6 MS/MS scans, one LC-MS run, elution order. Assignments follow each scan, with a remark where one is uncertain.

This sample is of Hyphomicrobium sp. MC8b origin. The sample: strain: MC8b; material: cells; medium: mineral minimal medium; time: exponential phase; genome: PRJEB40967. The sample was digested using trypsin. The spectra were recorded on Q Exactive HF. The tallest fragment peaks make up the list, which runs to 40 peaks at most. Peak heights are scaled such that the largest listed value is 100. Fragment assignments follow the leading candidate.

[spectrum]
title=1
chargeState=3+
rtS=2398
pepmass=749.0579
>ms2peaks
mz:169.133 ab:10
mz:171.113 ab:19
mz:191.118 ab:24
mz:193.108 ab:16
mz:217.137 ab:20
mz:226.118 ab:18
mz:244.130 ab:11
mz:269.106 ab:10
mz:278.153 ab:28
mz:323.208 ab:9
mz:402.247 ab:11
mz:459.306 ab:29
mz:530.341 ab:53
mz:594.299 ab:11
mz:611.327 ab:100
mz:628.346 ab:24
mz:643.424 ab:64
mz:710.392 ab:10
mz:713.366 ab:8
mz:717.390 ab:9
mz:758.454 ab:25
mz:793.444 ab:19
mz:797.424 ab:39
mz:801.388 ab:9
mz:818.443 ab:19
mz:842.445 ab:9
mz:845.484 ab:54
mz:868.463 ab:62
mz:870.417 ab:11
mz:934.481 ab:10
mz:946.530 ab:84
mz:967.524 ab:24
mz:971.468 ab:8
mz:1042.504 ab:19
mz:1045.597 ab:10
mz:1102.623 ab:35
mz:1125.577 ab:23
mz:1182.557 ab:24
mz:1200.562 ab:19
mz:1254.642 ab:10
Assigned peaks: no ion series assigned
Best candidate: no confident match

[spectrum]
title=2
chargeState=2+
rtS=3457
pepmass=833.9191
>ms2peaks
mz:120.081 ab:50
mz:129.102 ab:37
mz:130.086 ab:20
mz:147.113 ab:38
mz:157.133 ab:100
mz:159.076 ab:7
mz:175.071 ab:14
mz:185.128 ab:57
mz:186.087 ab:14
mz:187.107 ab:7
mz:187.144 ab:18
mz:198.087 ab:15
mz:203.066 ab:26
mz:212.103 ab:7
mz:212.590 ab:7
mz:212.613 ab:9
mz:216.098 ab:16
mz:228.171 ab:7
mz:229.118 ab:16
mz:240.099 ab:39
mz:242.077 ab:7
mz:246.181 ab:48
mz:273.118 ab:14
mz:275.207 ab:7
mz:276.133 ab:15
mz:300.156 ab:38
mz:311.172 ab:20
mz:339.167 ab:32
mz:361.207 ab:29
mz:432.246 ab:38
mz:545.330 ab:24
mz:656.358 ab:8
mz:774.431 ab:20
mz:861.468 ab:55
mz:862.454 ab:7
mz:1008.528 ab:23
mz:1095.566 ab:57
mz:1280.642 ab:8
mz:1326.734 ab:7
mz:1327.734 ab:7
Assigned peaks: 147.11 y1; 246.18 y2; 361.21 y3; 432.25 y4; 545.33 y5; 185.13 b2; 300.16 b3; 129.10 y1-H2O; 130.09 y1-NH3; 228.17 y2-H2O; 656.36 y6-NH3; 157.13 a2; 159.08 AS internal; 175.07 DS-CO internal; 186.09 GQ internal; 198.09 SQ-H2O internal; 203.07 DS internal; 216.10 SQ internal; 229.12 LD internal; 273.12 SGQ internal; 120.08 immonium F
Best candidate: ALDSGQNFASQLADVK at M+3 (55%); else ALDSGQN(deam)FASQLADVK at M+2 (25%); else ALDSGQ(deam)NFASQLADVK at M+2 (5%)
The 1 Da shift has two readings: isotope or deamidation.

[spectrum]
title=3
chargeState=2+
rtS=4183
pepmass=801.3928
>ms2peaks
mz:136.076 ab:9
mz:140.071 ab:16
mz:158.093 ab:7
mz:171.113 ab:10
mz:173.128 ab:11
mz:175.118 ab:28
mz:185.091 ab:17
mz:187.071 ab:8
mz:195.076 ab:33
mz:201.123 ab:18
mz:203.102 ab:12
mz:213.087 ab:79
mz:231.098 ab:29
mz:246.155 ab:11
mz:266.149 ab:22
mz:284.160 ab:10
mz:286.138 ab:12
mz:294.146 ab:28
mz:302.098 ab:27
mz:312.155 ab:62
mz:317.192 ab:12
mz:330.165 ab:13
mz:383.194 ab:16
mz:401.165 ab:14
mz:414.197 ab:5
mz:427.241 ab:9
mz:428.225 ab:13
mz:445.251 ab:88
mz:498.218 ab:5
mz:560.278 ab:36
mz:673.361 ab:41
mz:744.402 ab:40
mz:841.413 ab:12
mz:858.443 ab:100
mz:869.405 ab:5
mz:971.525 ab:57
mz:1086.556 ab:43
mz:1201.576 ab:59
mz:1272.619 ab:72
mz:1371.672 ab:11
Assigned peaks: no ion series assigned
Best candidate: unidentified

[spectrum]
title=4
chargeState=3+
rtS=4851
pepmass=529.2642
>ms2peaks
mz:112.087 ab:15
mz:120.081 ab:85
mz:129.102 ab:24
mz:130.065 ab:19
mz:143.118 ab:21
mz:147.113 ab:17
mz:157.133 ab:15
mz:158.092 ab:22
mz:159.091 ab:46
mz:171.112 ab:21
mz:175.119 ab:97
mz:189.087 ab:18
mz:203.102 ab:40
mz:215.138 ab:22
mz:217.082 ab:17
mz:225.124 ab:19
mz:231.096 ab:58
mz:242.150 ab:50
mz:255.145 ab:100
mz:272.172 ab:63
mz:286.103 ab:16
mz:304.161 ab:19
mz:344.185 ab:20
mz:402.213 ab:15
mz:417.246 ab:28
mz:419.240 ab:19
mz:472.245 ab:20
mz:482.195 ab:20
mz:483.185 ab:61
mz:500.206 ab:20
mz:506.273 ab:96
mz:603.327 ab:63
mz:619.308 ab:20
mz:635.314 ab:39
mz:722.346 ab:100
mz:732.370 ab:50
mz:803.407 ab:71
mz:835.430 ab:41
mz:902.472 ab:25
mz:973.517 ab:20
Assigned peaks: 175.12 y1; 272.17 y2; 419.24 y3; 506.27 y4; 635.31 y5; 722.35 y6; 835.43 y7; 231.10 b2; 344.19 b3; 619.31 b5; 158.09 y1-NH3; 255.15 y2-NH3; 402.21 y3-NH3; 203.10 a2; 189.09 SE-CO internal; 217.08 SE internal; 242.15 LQ internal; 112.09 immonium R-NH3; 120.08 immonium F
Best candidate: TELQFMLSESFPR at M+1 (99%)

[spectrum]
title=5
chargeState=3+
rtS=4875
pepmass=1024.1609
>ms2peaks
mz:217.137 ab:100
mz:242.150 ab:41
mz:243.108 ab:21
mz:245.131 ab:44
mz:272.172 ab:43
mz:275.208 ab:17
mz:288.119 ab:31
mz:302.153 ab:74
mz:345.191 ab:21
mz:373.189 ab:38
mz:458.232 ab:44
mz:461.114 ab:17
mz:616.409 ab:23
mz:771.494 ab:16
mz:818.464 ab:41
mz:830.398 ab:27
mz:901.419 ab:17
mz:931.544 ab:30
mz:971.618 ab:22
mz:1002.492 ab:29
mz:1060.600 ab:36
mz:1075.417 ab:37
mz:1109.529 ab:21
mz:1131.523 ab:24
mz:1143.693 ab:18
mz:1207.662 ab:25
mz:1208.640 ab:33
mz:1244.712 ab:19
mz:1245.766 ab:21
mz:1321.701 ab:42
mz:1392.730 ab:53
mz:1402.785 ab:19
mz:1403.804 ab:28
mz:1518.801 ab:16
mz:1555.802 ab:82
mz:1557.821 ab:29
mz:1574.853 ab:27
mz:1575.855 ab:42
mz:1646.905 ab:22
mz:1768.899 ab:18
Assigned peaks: 275.21 y2; 616.41 y5; 818.46 y7; 931.54 y8; 1060.60 y9; 1207.66 y10; 1321.70 y11; 1392.73 y12; 245.13 b2; 217.14 a2; 461.11 DDDD internal
Best candidate: MLAALEDDDDVQN(deam)VFANFEISDEVLKK at M+1 (65%); else MLAALEDDDDVQ(deam)NVFANFEISDEVLKK at M+1 (15%); else MLAALEDDDDVQNVFANFEISDEVLKK at M+2 (10%)
The 1 Da shift has two readings: isotope or deamidation.

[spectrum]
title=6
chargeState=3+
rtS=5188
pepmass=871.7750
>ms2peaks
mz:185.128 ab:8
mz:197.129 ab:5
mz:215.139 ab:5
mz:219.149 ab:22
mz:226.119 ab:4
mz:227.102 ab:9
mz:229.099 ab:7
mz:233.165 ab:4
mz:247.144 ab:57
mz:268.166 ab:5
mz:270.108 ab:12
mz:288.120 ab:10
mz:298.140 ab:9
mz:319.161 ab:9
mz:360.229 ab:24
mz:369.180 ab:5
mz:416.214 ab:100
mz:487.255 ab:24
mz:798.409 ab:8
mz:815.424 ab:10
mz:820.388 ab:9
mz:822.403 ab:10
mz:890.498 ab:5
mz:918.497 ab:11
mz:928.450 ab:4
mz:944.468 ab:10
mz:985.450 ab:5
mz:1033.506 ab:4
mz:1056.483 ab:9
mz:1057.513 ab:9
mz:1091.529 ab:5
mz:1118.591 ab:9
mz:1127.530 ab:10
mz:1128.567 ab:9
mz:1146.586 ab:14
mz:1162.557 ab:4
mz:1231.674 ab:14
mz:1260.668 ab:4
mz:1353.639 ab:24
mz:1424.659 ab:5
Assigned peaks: 822.40 y7; 985.45 y8; 1056.48 y9; 1127.53 y10; 1353.64 y12; 918.50 b8; 1146.59 b10; 1033.51 y18-H2O++; 1128.57 b10-H2O; 890.50 a8; 1118.59 a10
Best candidate: GDRVTIYLPMIPEAAYAMLAC(cam)TR at M+1 (90%)